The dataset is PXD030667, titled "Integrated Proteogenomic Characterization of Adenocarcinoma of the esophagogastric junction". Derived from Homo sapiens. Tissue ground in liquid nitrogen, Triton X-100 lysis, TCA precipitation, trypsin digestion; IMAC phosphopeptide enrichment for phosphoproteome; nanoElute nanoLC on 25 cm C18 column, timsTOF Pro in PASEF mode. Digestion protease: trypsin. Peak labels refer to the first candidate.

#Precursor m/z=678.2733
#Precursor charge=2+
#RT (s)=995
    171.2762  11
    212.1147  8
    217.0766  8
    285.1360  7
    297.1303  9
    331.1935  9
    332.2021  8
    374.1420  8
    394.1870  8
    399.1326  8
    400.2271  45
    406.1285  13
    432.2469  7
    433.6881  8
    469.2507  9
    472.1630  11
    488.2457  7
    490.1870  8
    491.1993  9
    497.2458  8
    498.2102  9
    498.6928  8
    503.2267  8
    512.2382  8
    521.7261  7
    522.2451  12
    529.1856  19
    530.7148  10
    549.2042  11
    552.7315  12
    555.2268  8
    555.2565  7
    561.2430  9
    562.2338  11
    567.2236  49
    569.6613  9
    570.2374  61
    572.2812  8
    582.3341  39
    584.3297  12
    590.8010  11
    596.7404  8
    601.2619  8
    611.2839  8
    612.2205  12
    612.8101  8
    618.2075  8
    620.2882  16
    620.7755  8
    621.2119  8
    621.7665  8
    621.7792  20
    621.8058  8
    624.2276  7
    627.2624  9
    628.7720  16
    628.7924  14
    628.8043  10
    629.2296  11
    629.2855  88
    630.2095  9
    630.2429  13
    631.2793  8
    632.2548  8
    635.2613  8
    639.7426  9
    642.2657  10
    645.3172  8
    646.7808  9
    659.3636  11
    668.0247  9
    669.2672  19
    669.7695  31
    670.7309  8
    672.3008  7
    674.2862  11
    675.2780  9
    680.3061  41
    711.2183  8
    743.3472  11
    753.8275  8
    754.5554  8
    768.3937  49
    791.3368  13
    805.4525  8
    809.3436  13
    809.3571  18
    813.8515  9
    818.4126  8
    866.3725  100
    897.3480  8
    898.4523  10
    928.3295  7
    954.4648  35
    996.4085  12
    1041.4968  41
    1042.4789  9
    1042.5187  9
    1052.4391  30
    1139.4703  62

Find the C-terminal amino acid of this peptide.
Arginine (R)

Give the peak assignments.
mz,ion
400.2271,y3 +PQR
567.2236,y4 +S[+79.9663]
680.3061,y5 +I
809.3571,y6 +E
866.3725,y7 +G
433.6881,y7 2+
498.2102,y8 2+ +E
1052.4391,y9 +G
1139.4703,y10 +S
570.2374,y10 2+
469.2507,y4-H3PO4
582.3341,y5-H3PO4
791.3368,y6-H2O
768.3937,y7-H3PO4
954.4648,y9-H3PO4
1041.4968,y10-H3PO4
561.2430,y10-H2O 2+
472.1630,b5-H2O
529.1856,b6-H2O
629.2855,p-H3PO4 2+
669.2672,p-H2O 2+
669.7695,p-NH3 2+

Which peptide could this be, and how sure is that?
SESGEGEIS[+79.9663]PQR
Probability: 0.99
Close rivals: -